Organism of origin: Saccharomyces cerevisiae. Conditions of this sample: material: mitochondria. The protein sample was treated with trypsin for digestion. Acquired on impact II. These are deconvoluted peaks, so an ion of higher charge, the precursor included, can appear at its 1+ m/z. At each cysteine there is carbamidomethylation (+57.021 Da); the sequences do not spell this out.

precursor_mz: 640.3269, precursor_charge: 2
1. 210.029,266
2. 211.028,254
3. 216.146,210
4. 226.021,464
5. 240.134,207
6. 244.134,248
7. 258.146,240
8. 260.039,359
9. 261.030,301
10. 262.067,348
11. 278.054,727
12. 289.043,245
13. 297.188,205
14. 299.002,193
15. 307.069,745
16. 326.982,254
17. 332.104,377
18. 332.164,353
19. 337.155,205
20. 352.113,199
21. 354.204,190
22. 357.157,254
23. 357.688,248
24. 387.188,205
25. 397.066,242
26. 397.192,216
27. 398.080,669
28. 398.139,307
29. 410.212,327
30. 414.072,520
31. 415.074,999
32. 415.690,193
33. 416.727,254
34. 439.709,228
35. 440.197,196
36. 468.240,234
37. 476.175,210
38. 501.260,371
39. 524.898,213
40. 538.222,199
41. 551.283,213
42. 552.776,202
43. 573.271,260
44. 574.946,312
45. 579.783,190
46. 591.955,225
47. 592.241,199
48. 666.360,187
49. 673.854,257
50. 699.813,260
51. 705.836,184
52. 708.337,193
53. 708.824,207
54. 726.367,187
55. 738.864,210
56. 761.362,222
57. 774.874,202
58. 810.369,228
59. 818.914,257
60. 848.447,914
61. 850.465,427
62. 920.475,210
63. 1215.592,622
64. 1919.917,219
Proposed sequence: ASVSSPSISTTSR - very likely
Theoretical neutral mass: 1278.6416 Da | Mass error: -1.8 ppm | Intensity explained: 10% | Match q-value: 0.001 | Source protein: Serine/threonine-protein kinase PKH1 (PKH1, Q03407) | Protein positions: 510-522 | Order not fixed by the main ion series: A1-V3, P6-I8, S9-R13
Fragment annotation: 551.283 y5, 848.447 y8, 468.240 y9 2+, 258.146 b3, 552.776 y11-NH3 2+, 240.134 b3-H2O